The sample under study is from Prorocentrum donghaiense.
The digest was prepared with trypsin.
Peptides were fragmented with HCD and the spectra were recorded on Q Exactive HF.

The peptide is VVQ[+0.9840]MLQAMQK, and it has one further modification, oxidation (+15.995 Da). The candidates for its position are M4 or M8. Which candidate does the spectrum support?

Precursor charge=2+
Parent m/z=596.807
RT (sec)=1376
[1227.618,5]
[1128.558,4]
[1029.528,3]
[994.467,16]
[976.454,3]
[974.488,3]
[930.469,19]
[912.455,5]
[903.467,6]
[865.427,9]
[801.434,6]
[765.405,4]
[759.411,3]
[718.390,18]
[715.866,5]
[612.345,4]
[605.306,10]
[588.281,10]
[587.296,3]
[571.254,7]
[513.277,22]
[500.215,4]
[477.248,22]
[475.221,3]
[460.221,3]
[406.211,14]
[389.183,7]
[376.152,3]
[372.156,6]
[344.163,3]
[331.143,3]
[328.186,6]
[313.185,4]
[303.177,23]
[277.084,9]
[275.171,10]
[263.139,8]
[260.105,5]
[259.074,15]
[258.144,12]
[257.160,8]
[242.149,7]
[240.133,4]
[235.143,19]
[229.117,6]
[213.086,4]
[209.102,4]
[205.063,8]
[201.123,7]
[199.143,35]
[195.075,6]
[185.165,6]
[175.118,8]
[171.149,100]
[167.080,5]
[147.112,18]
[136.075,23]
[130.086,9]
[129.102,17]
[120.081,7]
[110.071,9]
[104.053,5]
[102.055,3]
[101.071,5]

A modification at M4 accounts for y3 at 406.211, y4 at 477.248 and y6 at 718.390, whereas one at M8 does not. Position of the modification: M4. Written out: VVQ[+0.9840]M[+15.9949]LQAMQK.

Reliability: 99%
Peaks accounted for:
171.149  a2
199.143  b2
477.248  y4
930.469  y8-CH4SO
718.390  y6
147.112  y1
129.102  y1-H2O
994.467  y8
406.211  y3
258.144  y2-NH3
588.281  y5-NH3
275.171  y2
605.306  y5
277.084  internal Q[+0.9840]M[+15.9949]
130.086  y1-NH3
865.427  y7
257.160  y2-H2O
242.149  internal LQ
201.123  internal VQ[+0.9840]-CO
389.183  y3-NH3
328.186  b3
229.117  internal VQ[+0.9840]
104.053  M immonium
101.071  Q immonium
260.105  internal MQ
313.185  internal LQA
475.221  b4
331.143  internal QAM
376.152  internal VQ[+0.9840]M[+15.9949]
460.221  y4-NH3